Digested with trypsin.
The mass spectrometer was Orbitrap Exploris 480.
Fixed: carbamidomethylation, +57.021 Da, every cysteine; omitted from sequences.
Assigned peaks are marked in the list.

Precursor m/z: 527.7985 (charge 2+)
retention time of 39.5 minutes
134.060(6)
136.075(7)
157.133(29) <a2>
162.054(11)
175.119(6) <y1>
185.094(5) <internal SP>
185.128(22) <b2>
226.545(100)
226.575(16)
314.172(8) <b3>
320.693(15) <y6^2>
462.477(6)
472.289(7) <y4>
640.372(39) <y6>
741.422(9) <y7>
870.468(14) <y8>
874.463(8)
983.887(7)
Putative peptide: ALETPASPIR
Conf.: high
Not ruled out: n/a
Modifications: none
Chemical formula: C46H79N13O15
Calculated mass: 1053.5819 Da
Precursor mass error: +0.6 ppm
Intensity explained: 49%
Observed mass: 1053.582 Da